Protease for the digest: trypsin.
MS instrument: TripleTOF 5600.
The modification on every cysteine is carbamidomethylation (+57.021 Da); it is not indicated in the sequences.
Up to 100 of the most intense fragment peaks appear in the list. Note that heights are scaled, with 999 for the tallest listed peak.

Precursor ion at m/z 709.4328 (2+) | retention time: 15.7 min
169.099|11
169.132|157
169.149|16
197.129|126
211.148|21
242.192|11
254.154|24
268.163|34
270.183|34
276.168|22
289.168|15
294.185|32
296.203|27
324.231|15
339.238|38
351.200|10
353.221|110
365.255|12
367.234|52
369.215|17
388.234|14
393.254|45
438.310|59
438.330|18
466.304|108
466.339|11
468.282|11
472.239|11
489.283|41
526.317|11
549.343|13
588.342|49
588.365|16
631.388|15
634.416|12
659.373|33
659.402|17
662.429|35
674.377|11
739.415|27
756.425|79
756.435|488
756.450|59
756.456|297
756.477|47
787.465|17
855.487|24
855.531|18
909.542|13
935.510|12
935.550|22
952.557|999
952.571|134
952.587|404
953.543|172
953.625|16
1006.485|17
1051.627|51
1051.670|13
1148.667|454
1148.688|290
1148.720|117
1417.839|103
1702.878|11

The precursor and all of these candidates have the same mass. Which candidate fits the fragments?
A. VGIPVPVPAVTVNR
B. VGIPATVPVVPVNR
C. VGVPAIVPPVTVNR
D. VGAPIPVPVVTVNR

A = VGIPVPVPAVTVNR.

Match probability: 99%
Matched peaks: internal PA (169.099), internal PV-CO (169.132), internal PV (197.129), b(3) (270.183), internal PVP (294.185), a(4) (339.238), b(4) (367.234), internal PAVT (369.215), y(3) (388.234), a(5) (438.310), b(5) (466.304), internal PAVTV (468.282), y(4) (489.283), y(10)^2 (526.317), y(5) (588.342), y(12)^2 (631.388), y(6) (659.373), b(7) (662.429), y(7)-NH3 (739.415), y(7) (756.435), y(9) (952.557), y(10) (1051.627), y(11) (1148.688)